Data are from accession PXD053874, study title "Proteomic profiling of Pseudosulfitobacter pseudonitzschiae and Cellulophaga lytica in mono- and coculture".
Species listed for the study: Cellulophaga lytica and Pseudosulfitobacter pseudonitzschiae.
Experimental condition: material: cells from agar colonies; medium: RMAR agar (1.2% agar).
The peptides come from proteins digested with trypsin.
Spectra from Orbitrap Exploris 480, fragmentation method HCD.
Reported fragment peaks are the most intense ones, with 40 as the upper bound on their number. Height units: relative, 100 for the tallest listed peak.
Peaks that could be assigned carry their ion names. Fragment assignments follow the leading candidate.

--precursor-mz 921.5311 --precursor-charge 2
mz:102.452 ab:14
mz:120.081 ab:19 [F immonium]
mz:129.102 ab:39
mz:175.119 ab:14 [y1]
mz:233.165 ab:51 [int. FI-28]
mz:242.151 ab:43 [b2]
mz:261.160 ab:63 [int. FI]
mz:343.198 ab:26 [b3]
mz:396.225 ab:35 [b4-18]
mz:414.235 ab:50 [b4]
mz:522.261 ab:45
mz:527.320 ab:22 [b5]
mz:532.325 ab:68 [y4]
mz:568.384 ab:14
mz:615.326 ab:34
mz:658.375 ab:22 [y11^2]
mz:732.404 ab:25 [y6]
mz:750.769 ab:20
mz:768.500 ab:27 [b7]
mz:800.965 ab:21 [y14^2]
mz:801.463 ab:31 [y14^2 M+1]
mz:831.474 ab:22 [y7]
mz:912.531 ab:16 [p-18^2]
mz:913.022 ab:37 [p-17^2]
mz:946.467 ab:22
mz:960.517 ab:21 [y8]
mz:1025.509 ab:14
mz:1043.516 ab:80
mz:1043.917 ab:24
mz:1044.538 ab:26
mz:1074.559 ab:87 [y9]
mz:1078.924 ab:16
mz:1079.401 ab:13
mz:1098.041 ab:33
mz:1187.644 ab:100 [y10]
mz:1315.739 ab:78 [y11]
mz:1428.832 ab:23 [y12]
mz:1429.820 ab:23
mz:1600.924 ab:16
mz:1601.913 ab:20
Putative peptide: LQTAIKINEVAEPFIR
Est. probability: 99%
Lower-ranked matches: none close
Modifications: none; Elemental formula: C84H140N22O24; Neutral mass: 1841.048 Da